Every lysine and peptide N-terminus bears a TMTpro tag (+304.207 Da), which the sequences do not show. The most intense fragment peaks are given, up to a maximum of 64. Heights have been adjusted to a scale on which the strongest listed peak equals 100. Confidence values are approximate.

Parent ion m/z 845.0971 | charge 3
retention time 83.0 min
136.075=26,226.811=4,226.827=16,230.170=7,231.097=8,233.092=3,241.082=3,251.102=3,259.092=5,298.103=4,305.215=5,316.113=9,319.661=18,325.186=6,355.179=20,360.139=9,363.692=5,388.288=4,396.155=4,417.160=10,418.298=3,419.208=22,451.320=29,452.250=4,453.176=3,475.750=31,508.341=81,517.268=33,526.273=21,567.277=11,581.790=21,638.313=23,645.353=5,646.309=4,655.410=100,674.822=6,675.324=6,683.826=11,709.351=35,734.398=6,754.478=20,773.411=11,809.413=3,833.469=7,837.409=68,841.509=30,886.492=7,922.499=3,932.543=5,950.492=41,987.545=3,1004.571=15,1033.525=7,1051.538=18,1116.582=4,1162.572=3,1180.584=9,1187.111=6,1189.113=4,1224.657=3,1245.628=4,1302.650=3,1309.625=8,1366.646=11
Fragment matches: Y immonium = 136.075; int(TE) = 231.097; int(YS-18) = 233.092; int(EE-18) = 241.082; int(YS) = 251.102; int(EE) = 259.092; int(EEG-18) = 298.103; whole tag = 305.215; int(EEG) = 316.113; int(TEE) = 360.139; int(TEEG) = 417.160; y1 = 451.320; b1 = 452.250; y2 = 508.341; b2 = 567.277; b3 = 638.313; b4-64 = 645.353; y3 = 655.410; b4 = 709.351; y4 = 754.478; b5-64 = 773.411; a5 = 809.413; b5 = 837.409; y5 = 841.509; b6-64 = 886.492; a6 = 922.499; b6 = 950.492; y6-17 = 987.545; y6 = 1004.571; b7-18 = 1033.525; b7 = 1051.538; b8-64 = 1116.582; b8-18 = 1162.572; b8 = 1180.584; y8 = 1224.657; b9-64 = 1245.628; b10-64 = 1302.650; b9 = 1309.625; b10 = 1366.646
ID: M[Oxidation]DAAQLTEEGYYSVFGK
How sure: 0.99
PTMs: oxidation on M1
Molecular formula: C101[13C]14H175N21[15N]4O36S
Mass error: -0.3 ppm
Intensity explained: 70%
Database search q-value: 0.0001
Precursor neutral mass: 2532.269 Da

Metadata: The digestion used trypsin. Data were collected on Orbitrap Fusion Lumos.